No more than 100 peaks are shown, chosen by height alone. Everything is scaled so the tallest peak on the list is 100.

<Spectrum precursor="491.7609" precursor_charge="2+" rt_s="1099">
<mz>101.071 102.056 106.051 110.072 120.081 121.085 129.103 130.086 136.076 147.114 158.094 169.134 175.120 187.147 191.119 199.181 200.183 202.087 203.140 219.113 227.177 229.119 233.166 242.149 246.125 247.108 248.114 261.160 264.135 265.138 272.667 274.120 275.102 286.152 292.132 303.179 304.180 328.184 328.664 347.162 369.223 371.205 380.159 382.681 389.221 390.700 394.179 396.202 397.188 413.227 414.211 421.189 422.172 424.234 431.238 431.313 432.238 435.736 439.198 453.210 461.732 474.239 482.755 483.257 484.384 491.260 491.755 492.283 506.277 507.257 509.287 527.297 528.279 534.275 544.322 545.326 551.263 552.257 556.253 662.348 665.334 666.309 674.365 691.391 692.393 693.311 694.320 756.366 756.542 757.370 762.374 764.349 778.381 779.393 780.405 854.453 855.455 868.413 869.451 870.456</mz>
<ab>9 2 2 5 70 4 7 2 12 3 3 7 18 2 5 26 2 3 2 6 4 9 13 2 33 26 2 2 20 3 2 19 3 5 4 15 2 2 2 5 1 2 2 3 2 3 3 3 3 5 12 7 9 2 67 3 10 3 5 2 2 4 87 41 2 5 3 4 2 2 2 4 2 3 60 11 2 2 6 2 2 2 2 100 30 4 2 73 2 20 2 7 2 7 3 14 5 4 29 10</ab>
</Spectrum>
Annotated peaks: 175.120 [y1 +R] | 303.179 [y2 +Q] | 431.238 [y3 +Q] | 544.322 [y4 +I] | 272.667 [y4(2+)] | 691.391 [y5 +F] | 854.453 [y6 +Y] | 292.132 [b2 +QY] | 439.198 [b3 +F] | 158.094 [y1-17] | 286.152 [y2-17] | 413.227 [y3-18] | 414.211 [y3-17] | 527.297 [y4-17] | 674.365 [y5-17] | 274.120 [b2-18] | 275.102 [b2-17] | 421.189 [b3-18] | 422.172 [b3-17] | 534.275 [b4-18] | 101.071 [a1] | 264.135 [a2] | 482.755 [precursor-18(2+)] | 233.166 [internal FI-28] | 242.149 [internal IQ] | 261.160 [internal FI] | 389.221 [internal FIQ] | 120.081 [F immonium] | 136.076 [Y immonium] | 121.085 [F immonium isotope] | 265.138 [a2 isotope] | 304.180 [y2 isotope] | 432.238 [y3 isotope] | 483.257 [precursor-18(2+) isotope] | 545.326 [y4 isotope] | 692.393 [y5 isotope] | 855.455 [y6 isotope]
Shortlist:
  QYFIQQR: 99%
Calculated mass: 981.5032 Da
Cleavages seen: 6 of 6
Protein: Ribose-phosphate pyrophosphokinase (prs, A0A1M6CUL5)
Residues: 177-183
Measured neutral mass: 981.507 Da
Peptide ends: one end was not made by the enzyme
Order taken from the database: none

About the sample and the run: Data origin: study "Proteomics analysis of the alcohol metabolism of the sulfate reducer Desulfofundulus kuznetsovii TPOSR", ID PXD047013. Sample: Desulfofundulus sp. TPOSR. Recorded for this sample: strain: TPOSR (DSM 110707); genome: GCF_011393055.1; material: cells; treatment: lactate (20 mM) as electron donor; time: mid-exponential phase. Proteolysis was carried out with trypsin. The measurements used Orbitrap Exploris 480 as the mass spectrometer and HCD for fragmentation.